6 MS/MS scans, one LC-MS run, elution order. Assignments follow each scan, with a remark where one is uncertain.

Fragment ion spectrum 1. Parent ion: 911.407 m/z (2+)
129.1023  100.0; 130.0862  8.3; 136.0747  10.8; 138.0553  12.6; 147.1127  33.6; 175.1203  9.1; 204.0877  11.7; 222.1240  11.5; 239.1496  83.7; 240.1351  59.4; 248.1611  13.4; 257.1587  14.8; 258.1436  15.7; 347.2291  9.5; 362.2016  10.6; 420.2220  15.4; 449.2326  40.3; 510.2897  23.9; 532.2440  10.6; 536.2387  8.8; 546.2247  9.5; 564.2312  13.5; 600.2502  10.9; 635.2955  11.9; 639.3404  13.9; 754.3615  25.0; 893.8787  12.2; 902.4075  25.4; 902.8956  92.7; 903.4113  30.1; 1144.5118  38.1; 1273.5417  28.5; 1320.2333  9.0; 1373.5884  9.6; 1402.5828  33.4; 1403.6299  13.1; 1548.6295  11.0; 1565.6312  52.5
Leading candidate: QKYEESQSELESSQK plus a sodium ion in place of a proton (+21.982 Da), site not determined
How sure: 90%
Observed mass: 1820.799 Da
Fragment annotation: y1-H2O+ 129.10, y1-NH3+ 130.09, imm(Y) 136.07, y1+ 147.11, b2-H2O+ 239.15, b2-NH3+ 240.14, b2+ 257.16, y2-NH3+ 258.14, y3+ 362.20, b3+ 420.22, y4+ 449.23, b4-NH3+ 532.24, b9-H2O++ 546.22, y5+ 600.25, prec-H2O++ 902.41, prec-NH3++ 902.90, y10+ 1144.51, y11+ 1273.54, b11+ 1373.59, y12+ 1402.58, y13-NH3+ 1548.63, y13+ 1565.63

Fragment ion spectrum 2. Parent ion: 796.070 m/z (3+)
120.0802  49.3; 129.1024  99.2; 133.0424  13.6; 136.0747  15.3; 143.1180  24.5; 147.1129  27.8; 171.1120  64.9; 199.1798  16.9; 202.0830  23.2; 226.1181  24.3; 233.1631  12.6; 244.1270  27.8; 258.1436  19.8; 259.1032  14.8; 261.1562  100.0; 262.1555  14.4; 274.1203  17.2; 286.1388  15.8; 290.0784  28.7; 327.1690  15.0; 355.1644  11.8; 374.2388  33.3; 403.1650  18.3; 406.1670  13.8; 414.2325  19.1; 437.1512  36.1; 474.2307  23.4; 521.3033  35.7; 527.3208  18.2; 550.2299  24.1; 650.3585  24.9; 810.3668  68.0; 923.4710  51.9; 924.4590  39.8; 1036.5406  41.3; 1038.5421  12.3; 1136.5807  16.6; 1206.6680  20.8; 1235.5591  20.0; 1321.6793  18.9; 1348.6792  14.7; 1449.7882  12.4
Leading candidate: IGSNFMDGLKDGIILC(cam)EFINK as its M+2 isotope
How sure: 95%
Modified residues: carbamidomethylation on C16; Cleavages seen: 14 of 20; Observed mass: 2385.188 Da (M+2 peak)
Fragment annotation: imm(F) 120.08, y1-H2O+ 129.10, imm(C(cam)) 133.04, a2+ 143.12, y1+ 147.11, b2+ 171.11, int. SN 202.08, y2-NH3+ 244.13, b3+ 258.14, int. GSN 259.10, y2+ 261.16, int. LC(cam) 274.12, int. DGL 286.14, int. C(cam)E 290.08, b4-NH3+ 355.16, y3+ 374.24, int. LC(cam)E 403.17, int. DGLK 414.23, int. C(cam)EF 437.15, y4+ 521.30, int. LC(cam)EF 550.23, y5+ 650.36, y6+ 810.37, y7+ 923.47, y16-H2O++ 924.46, y8+ 1036.54, y10+ 1206.67, b12+ 1235.56, y11+ 1321.68, b13+ 1348.68, y12+ 1449.79

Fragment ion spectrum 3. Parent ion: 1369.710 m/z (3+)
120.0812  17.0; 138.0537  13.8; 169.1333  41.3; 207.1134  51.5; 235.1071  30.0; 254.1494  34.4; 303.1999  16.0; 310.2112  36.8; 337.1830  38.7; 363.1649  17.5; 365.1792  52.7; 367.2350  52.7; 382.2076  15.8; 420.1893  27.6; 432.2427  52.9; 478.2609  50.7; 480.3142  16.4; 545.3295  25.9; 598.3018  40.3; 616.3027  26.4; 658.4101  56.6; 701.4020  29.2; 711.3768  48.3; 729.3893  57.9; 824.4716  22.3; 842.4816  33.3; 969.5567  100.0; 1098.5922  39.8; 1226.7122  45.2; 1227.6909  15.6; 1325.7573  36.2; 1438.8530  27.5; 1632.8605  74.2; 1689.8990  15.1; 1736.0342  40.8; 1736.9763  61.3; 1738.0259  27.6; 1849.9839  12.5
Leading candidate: SFQGPVLIGSSQGGVNIEDVAAENPEAIVKEPVDIIEGVK as its M+2 isotope
How sure: 40%
Next best: SFQGPVLIGSSQGGVN(deam)IEDVAAENPEAIVKEPVDIIEGVK as its M+1 isotope 25%; SFQGPVLIGSSQGGVNIEDVAAEN(deam)PEAIVKEPVDIIEGVK as its M+1 isotope 15%; SFQGPVLIGSSQ(deam)GGVNIEDVAAENPEAIVKEPVDIIEGVK as its M+1 isotope 5%
Observed mass: 4106.108 Da (M+2 peak)
Fragment annotation for the leading candidate: imm(F) 120.08, a2+ 207.11, b2+ 235.11, int. GPV 254.15, y3+ 303.20, int. PVL 310.21, b3+ 363.16, int. GPVL 367.24, int. QGPV 382.21, b4+ 420.19, y4+ 432.24, int. PVLIG 480.31, y5+ 545.33, b6-H2O+ 598.30, b6+ 616.30, y6+ 658.41, b7-H2O+ 711.38, b7+ 729.39, b8-H2O+ 824.47, b8+ 842.48, y9+ 969.56, y10+ 1098.59, y11+ 1226.71, y12+ 1325.76, y13+ 1438.85

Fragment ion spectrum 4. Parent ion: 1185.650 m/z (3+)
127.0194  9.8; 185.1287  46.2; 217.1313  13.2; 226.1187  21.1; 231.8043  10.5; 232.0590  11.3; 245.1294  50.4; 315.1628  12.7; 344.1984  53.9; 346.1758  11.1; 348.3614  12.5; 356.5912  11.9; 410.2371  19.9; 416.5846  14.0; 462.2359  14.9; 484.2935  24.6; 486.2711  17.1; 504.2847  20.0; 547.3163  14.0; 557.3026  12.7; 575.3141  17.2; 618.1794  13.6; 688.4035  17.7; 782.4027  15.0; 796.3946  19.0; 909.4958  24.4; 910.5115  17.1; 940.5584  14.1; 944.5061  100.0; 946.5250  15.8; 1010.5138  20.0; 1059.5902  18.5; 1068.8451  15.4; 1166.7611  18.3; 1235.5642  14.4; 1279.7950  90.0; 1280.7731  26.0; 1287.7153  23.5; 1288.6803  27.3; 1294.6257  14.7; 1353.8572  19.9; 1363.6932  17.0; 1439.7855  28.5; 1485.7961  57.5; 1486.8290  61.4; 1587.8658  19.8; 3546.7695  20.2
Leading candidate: LAATAFISQGVPVHLFSDITPTPFVPYTVSHLK as its M+1 isotope
How sure: 90%
Modified residues: none; Cleavages seen: 8 of 32; Observed mass: 3553.928 Da (M+1 peak)
Fragment annotation: b2+ 185.13, int. PFV 344.20, int. TPF 346.18, b5-H2O+ 410.24, y4+ 484.29, b6-H2O+ 557.30, b6+ 575.31, b7+ 688.40, y8+ 944.51, b11+ 1059.59, y11+ 1287.72, y23-H2O++ 1288.68, y13+ 1485.80

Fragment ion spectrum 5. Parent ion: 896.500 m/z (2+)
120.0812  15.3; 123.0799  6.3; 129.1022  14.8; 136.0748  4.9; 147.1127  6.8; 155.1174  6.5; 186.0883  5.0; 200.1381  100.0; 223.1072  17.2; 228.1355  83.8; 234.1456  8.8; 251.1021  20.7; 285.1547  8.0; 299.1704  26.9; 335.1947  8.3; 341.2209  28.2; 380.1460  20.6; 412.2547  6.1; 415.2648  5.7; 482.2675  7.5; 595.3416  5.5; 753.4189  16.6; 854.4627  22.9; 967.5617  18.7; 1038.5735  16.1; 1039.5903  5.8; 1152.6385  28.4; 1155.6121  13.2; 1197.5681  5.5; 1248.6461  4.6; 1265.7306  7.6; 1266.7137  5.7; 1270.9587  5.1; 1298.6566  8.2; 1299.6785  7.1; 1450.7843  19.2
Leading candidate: NILGQINALTGTLFTSK as its M+1 isotope
How sure: 99%
Modified residues: none; Cleavages seen: 13 of 16; Observed mass: 1790.985 Da (M+1 peak)
Fragment annotation: imm(F) 120.08, y1-H2O+ 129.10, y1+ 147.11, int. GQ 186.09, a2+ 200.14, b2+ 228.14, y2+ 234.15, int. LGQ 299.17, y3+ 335.19, b3+ 341.22, int. ILGQ 412.25, y4+ 482.27, y5+ 595.34, b7+ 753.42, y8+ 854.46, y9+ 967.56, b10+ 1038.57, y11+ 1152.64, y12+ 1265.73, y14+ 1450.78

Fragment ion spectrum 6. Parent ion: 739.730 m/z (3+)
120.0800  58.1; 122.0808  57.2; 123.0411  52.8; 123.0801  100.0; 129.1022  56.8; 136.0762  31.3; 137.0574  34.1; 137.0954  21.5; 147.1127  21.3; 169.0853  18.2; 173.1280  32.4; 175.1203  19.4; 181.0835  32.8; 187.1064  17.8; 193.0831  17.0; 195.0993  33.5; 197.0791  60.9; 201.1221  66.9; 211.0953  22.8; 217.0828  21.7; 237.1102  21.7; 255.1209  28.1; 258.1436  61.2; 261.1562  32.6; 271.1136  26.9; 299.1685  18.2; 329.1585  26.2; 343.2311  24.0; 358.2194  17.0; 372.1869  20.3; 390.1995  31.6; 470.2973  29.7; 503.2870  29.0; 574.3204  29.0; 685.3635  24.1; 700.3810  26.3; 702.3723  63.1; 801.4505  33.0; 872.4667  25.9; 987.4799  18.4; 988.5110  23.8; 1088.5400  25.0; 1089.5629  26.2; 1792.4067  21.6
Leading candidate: ISGLVTEVESLTDAVQALENK as its M+1 isotope
How sure: 99%
Modified residues: none; Cleavages seen: 13 of 20; Observed mass: 2216.168 Da (M+1 peak)
Fragment annotation: y1-H2O+ 129.10, y1+ 147.11, a2+ 173.13, b2+ 201.12, b3+ 258.14, y2+ 261.16, int. AVQ 299.17, y3-H2O+ 372.19, y3+ 390.20, b5+ 470.30, y4+ 503.29, y5+ 574.32, y6-NH3+ 685.36, b7+ 700.38, y6+ 702.37, y7+ 801.45, y8+ 872.47, y10+ 1088.54

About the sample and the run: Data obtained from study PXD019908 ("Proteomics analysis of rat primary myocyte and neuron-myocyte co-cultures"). In terms of species, the sample is from Rattus norvegicus. enzyme=trypsin. Mass spectrometer used: Q Exactive.